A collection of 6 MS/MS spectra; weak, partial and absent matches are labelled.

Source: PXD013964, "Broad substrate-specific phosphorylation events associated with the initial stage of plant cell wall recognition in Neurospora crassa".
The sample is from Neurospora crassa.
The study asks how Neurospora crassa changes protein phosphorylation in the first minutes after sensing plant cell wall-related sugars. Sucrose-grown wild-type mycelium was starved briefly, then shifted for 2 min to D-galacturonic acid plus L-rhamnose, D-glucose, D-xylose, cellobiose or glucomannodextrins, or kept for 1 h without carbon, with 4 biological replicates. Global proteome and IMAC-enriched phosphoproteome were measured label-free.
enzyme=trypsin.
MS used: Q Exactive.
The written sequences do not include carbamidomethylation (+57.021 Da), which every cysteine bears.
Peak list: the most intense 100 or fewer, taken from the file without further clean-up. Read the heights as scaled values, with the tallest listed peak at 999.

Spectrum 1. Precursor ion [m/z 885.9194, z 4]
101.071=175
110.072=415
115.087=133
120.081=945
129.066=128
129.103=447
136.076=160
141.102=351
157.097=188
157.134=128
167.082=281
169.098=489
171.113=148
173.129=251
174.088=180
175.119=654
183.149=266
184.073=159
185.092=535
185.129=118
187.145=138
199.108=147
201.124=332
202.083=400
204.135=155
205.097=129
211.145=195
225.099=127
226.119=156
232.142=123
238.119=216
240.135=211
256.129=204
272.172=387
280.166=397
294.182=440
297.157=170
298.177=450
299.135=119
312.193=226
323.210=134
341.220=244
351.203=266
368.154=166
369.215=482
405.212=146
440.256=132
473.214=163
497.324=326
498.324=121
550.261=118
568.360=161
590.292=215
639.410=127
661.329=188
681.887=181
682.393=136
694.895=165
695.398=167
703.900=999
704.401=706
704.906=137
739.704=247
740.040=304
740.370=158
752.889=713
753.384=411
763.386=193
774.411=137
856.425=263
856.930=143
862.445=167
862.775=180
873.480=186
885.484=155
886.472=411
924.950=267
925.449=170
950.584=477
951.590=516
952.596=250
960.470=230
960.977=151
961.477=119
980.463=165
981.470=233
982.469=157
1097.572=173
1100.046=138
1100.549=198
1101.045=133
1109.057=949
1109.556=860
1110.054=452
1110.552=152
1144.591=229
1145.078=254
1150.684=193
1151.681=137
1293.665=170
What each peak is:
- 175.119: y1
- 405.212: y3
- 873.480: y7
- 1097.572: y9
- 661.329: y11++
- 856.425: y15++
- 924.950: y16++
- 960.470: y17++
- 1109.057: y20++
- 739.704: y20+++
- 763.386: y21+++
- 862.445: y24+++
- 202.083: b2
- 1100.046: y20-H2O++
- 184.073: b2-H2O
- 174.088: a2
- 238.119: int. APS-H2O
- 256.129: int. APS
- 280.166: int. PSI-H2O
- 298.177: int. PSI
- 369.215: int. SIAP
- 101.071: imm Q
- 110.072: imm H
- 740.040: y20+++ 13C
- 740.370: y20+++ 13C2
- 856.930: y15++ 13C
- 862.775: y24+++ 13C
- 925.449: y16++ 13C
- 960.977: y17++ 13C
- 961.477: y17++ 13C2
- 1100.549: y20-H2O++ 13C
- 1101.045: y20-H2O++ 13C2
- 1109.556: y20++ 13C
- 1110.054: y20++ 13C2
- 1110.552: y20++ 13C3
Peptide call: NSSS(ph)QTSIAPSIAPSIAHSTTTSHSHNQLLTER (0.25) or NSSSQTS(ph)IAPSIAPSIAHSTTTSHSHNQLLTER (0.25) or NSS(ph)SQTSIAPSIAPSIAHSTTTSHSHNQLLTER (0.20) or NSSSQT(ph)SIAPSIAPSIAHSTTTSHSHNQLLTER (0.10)
The site of the modification is ambiguous.

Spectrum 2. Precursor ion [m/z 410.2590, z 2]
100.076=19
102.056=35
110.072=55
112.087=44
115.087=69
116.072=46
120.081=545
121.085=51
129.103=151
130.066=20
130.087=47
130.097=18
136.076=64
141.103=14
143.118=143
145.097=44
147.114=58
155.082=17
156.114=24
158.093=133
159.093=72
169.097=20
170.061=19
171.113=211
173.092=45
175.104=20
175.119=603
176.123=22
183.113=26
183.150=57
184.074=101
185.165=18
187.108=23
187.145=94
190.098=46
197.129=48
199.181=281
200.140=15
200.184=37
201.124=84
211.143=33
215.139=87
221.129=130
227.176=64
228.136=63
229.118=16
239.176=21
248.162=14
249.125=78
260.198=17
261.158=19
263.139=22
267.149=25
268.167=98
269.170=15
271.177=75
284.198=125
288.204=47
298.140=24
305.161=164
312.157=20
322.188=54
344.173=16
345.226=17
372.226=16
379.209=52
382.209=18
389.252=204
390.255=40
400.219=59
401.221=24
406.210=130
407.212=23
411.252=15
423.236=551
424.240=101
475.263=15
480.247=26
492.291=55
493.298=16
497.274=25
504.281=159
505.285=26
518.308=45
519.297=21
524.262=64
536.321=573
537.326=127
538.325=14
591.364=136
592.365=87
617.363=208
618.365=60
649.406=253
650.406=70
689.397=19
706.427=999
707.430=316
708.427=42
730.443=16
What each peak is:
- 175.119: y1
- 322.188: y2
- 423.236: y3
- 536.321: y4
- 649.406: y5
- 706.427: y6
- 171.113: b2
- 284.198: b3
- 158.093: y1-NH3
- 305.161: y2-NH3
- 406.210: y3-NH3
- 518.308: y4-H2O
- 519.297: y4-NH3
- 689.397: y6-NH3
- 143.118: a2
- 187.145: int. IT-CO
- 197.129: int. IT-H2O
- 199.181: int. LI-CO
- 215.139: int. IT
- 221.129: int. TF-CO
- 227.176: int. LI
- 249.125: int. TF
- 112.087: imm R-NH3
- 120.081: imm F
- 121.085: imm F 13C
- 176.123: y1 13C
- 200.184: int. LI-CO 13C
- 407.212: y3-NH3 13C
- 424.240: y3 13C
- 537.326: y4 13C
- 538.325: y4 13C2
- 650.406: y5 13C
- 707.430: y6 13C
- 708.427: y6 13C2
Peptide call: LGLITFR (0.99)

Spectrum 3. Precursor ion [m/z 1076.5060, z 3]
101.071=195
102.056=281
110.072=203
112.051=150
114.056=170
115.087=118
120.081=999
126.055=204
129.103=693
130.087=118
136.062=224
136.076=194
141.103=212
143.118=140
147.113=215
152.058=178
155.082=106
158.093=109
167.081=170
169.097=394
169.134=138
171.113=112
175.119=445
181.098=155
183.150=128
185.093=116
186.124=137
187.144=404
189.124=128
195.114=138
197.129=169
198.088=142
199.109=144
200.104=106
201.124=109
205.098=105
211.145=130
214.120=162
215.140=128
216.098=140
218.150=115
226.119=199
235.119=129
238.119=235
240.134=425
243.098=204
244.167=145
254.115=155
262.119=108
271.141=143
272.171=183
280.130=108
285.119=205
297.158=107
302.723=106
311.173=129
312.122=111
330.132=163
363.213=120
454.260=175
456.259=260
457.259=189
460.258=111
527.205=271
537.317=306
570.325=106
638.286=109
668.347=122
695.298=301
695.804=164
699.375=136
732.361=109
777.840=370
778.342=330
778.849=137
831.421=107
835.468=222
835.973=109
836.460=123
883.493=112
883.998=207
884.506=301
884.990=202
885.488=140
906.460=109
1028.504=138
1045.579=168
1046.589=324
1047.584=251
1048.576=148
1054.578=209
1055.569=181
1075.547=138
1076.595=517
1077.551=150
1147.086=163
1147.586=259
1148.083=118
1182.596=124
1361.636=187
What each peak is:
- 147.113: y1
- 218.150: y2
- 906.460: y8
- 1361.636: y12
- 1147.086: y21++
- 1182.596: y22++
- 114.056: b1
- 243.098: b2
- 330.132: b3
- 129.103: y1-H2O
- 130.087: y1-NH3
- 201.124: y2-NH3
- 312.122: b3-H2O
- 527.205: b5-H3PO4
- 695.298: b7-H3PO4
- 214.120: int. AAA
- 240.134: int. PAA
- 311.173: int. PAAA
- 363.213: int. KPH
- 570.325: int. PAATTK
- 101.071: imm Q
- 102.056: imm E
- 110.072: imm H
- 120.081: imm F
- 1147.586: y21++ 13C
- 1148.083: y21++ 13C2
Peptide call: (ac)-AESQS(ph)PAAAPAATTKPHKPDQDAFNENLAK (0.90)

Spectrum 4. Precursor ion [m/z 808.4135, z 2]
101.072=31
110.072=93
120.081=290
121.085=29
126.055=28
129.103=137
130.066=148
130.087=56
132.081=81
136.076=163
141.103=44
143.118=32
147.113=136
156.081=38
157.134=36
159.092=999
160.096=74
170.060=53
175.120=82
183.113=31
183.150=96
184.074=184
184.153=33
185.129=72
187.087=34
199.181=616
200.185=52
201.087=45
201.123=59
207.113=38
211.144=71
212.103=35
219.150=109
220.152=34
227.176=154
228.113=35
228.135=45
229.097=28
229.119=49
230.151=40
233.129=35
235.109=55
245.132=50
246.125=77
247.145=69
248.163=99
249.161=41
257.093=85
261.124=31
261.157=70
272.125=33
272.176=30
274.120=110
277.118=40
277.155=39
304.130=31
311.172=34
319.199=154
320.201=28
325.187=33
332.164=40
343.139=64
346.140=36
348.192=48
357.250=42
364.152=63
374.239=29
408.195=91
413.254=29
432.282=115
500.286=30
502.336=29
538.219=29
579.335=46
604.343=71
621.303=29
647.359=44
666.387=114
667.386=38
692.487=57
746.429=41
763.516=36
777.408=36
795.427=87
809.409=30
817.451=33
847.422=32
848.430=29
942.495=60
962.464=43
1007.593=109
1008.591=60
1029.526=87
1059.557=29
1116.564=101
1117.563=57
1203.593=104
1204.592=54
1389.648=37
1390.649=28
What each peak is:
- 147.113: y1
- 248.163: y2
- 319.199: y3
- 432.282: y4
- 666.387: y6
- 795.427: y7
- 942.495: y8
- 1029.526: y9
- 1116.564: y10
- 1203.593: y11
- 227.176: b2
- 413.254: b3
- 500.286: b4
- 129.103: y1-H2O
- 130.087: y1-NH3
- 230.151: y2-H2O
- 777.408: y7-H2O
- 199.181: a2
- 157.134: int. LA-CO
- 185.129: int. LA
- 207.113: int. SF-CO
- 235.109: int. SF
- 246.125: int. WS-CO
- 274.120: int. WS
- 277.118: int. FE
- 346.140: int. SFE-H2O
- 348.192: int. SFL
- 364.152: int. SFE
- 120.081: imm F
- 159.092: imm W
- 121.085: imm F 13C
- 160.096: imm W 13C
- 200.185: a2 13C
- 320.201: y3 13C
- 667.386: y6 13C
- 1117.563: y10 13C
- 1204.592: y11 13C
Peptide call: LIWSSSFESFLATK (0.90)

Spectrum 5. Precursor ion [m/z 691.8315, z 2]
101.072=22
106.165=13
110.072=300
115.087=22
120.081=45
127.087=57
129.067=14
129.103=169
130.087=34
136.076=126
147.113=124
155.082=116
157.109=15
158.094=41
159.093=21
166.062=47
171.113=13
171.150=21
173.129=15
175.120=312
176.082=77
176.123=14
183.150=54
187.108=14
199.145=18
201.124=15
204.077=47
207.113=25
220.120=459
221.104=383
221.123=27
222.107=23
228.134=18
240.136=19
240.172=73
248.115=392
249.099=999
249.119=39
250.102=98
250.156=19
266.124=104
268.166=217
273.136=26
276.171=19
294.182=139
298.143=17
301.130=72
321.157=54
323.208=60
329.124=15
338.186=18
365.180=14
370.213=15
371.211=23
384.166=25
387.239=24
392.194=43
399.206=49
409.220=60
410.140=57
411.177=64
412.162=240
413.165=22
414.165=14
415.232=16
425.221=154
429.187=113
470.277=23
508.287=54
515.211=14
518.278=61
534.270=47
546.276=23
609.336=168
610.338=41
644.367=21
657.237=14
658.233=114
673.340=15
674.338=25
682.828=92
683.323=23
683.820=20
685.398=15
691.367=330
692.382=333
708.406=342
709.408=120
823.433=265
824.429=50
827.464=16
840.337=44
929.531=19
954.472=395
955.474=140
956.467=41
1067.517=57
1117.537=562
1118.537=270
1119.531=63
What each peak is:
- 175.120: y1
- 338.186: y2
- 409.220: y3
- 508.287: y4
- 609.336: y5
- 708.406: y6
- 823.433: y7
- 954.472: y8
- 1117.537: y9
- 266.124: b2
- 429.187: b3
- 157.109: y1-H2O
- 158.094: y1-NH3
- 321.157: y2-NH3
- 392.194: y3-NH3
- 248.115: b2-H2O
- 249.099: b2-NH3
- 411.177: b3-H2O
- 412.162: b3-NH3
- 657.237: b5-H2O
- 658.233: b5-NH3
- 329.124: b5-H2O++
- 101.072: a1
- 682.828: parent-H2O++
- 171.113: int. VA
- 173.129: int. VT-CO
- 201.124: int. VT
- 273.136: int. HY-CO
- 301.130: int. HY
- 410.140: int. YMD
- 110.072: imm H
- 136.076: imm Y
- 176.123: y1 13C
- 249.119: b2-H2O 13C
- 250.102: b2-NH3 13C
- 413.165: b3-NH3 13C
- 610.338: y5 13C
- 709.408: y6 13C
- 824.429: y7 13C
- 955.474: y8 13C
- 1118.537: y9 13C
- 1119.531: y9 13C2
Peptide call: QHYMDVTVAYR (0.99)

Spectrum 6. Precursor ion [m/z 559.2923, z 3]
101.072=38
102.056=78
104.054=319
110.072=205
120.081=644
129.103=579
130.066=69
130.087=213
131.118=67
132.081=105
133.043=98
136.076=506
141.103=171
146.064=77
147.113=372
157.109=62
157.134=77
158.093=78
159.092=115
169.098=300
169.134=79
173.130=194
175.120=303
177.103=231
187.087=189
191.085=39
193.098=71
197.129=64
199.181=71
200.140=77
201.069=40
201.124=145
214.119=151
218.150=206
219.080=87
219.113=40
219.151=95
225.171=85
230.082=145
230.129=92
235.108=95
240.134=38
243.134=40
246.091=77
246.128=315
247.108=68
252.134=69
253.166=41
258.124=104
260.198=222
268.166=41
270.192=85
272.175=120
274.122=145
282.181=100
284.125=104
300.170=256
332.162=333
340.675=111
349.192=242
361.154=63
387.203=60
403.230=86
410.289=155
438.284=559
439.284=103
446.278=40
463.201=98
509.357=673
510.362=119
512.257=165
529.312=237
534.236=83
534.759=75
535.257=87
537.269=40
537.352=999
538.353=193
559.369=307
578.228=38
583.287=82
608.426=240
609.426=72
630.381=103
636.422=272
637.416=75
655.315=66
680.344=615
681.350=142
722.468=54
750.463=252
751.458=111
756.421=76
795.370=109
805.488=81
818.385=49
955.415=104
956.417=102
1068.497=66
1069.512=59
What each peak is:
- 147.113: y1
- 218.150: y2
- 349.192: y3
- 512.257: y4
- 583.287: y5
- 680.344: y6
- 340.675: y6++
- 795.370: y7
- 655.315: y12++
- 270.192: b2
- 438.284: b4
- 537.352: b5
- 636.422: b6
- 750.463: b7
- 129.103: y1-H2O
- 130.087: y1-NH3
- 200.140: y2-H2O
- 201.124: y2-NH3
- 332.162: y3-NH3
- 253.166: b2-NH3
- 175.120: b3-H2O++
- 410.289: a4
- 509.357: a5
- 608.426: a6
- 722.468: a7
- 268.166: int. PAV
- 282.181: int. LPA
- 284.125: int. DPA
- 463.201: int. PAYM
- 534.236: int. PAYMA
- 104.054: imm M
- 136.076: imm Y
- 439.284: b4 13C
- 510.362: a5 13C
- 538.353: b5 13C
- 609.426: a6 13C
- 681.350: y6 13C
Peptide call: RLPAVVNMDPAYMAK (0.99)